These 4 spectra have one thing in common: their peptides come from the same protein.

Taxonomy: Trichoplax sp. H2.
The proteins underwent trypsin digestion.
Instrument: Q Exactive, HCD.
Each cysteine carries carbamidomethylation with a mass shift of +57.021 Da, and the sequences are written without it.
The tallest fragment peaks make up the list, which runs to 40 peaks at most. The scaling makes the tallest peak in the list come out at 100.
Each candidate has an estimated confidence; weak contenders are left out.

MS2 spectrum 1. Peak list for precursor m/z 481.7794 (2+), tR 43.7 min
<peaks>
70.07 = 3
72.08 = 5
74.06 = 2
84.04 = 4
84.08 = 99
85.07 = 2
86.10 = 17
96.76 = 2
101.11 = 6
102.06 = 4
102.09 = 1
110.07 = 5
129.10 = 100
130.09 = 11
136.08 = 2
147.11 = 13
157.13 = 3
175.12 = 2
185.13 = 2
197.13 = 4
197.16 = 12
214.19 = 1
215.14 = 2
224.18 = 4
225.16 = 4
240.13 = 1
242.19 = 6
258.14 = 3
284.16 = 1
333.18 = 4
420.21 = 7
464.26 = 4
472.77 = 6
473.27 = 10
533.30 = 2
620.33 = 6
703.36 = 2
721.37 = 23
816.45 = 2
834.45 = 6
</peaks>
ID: KLTSLSGEK (prob. 0.99)
Fragment assignments: 147.11 y1, 333.18 y3, 420.21 y4, 533.30 y5, 620.33 y6, 721.37 y7, 834.45 y8, 242.19 b2, 816.45 b8, 129.10 y1-H2O, 130.09 y1-NH3, 258.14 y2-H2O, 703.36 y7-H2O, 224.18 b2-H2O, 225.16 b2-NH3, 101.11 a1, 214.19 a2, 472.77 precursor-H2O++, 473.27 precursor-NH3++, 74.06 immonium T, 84.04 immonium E-H2O, 84.08 immonium K-NH3, 86.10 immonium L/I, 102.06 immonium E

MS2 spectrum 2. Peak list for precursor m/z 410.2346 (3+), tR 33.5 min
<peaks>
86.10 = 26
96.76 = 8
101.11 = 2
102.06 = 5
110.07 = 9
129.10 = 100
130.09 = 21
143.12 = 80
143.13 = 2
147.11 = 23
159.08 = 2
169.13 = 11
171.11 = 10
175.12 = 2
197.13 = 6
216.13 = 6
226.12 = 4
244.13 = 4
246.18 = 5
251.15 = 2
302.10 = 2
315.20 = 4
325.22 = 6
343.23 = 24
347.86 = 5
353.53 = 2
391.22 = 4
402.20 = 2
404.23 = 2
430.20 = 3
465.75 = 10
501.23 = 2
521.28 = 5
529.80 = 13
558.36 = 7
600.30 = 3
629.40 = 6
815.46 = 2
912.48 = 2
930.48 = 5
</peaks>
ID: GIKDGEASKPVK (prob. 0.99)
Fragment assignments: 147.11 y1, 246.18 y2, 343.23 y3, 558.36 y5, 629.40 y6, 315.20 y6++, 815.46 y8, 930.48 y9, 465.75 y9++, 529.80 y10++, 353.53 y10+++, 171.11 b2, 600.30 b6, 129.10 y1-H2O, 130.09 y1-NH3, 325.22 y3-H2O, 912.48 y9-H2O, 521.28 y10-NH3++, 143.12 a2, 404.23 precursor-H2O+++, 159.08 int. AS, 169.13 int. PV-CO, 197.13 int. PV, 216.13 int. SK, 244.13 int. KD, 302.10 int. DGE, 430.20 int. KDGE, 86.10 immonium L/I, 101.11 immonium K, 102.06 immonium E

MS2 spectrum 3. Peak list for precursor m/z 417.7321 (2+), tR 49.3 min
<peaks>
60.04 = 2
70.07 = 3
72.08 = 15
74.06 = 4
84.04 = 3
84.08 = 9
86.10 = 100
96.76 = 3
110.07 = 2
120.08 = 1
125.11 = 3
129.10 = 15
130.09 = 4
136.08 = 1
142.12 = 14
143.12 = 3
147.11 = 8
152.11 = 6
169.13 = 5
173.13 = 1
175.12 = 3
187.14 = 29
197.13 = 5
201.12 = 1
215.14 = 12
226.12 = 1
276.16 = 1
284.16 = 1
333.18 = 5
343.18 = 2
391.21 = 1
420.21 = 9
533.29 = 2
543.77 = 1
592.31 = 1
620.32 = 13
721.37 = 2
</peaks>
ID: LTSLSGEK (prob. 0.99)
Fragment assignments: 147.11 y1, 276.16 y2, 333.18 y3, 420.21 y4, 533.29 y5, 620.32 y6, 721.37 y7, 215.14 b2, 129.10 y1-H2O, 130.09 y1-NH3, 197.13 b2-H2O, 284.16 b3-H2O, 187.14 a2, 173.13 int. SL-CO, 201.12 int. SL, 60.04 immonium S, 74.06 immonium T, 84.04 immonium E-H2O, 84.08 immonium K-NH3, 86.10 immonium L/I

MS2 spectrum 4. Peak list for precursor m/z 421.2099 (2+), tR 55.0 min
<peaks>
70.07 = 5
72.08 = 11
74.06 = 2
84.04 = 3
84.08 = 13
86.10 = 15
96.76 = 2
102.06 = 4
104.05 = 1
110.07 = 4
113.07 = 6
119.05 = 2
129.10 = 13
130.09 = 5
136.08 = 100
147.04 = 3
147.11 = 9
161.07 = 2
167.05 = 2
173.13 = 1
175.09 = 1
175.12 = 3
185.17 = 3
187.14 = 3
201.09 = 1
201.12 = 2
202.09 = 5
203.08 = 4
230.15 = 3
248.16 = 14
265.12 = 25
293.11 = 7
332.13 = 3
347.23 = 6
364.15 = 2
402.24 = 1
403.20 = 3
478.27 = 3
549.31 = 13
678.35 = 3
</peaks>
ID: YEAMVTK (prob. 0.99)
Fragment assignments: 147.11 y1, 248.16 y2, 347.23 y3, 478.27 y4, 549.31 y5, 678.35 y6, 293.11 b2, 364.15 b3, 129.10 y1-H2O, 130.09 y1-NH3, 230.15 y2-H2O, 265.12 a2, 173.13 int. VT-CO, 175.09 int. AM-CO, 201.09 int. EA, 201.12 int. VT, 203.08 int. AM, 332.13 int. EAM, 403.20 int. AMVT, 72.08 immonium V, 74.06 immonium T, 84.04 immonium E-H2O, 84.08 immonium K-NH3, 102.06 immonium E, 104.05 immonium M, 136.08 immonium Y

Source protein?
HMG box domain-containing protein (TRIADDRAFT_56397, B3RY09, Trichoplax adhaerens).

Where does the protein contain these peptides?
KLTSLSGEK (167-175), LTSLSGEK (168-175), YEAMVTK (187-193), GIKDGEASKPVK (210-221).

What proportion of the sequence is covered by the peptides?
28 of its 253 residues (11%).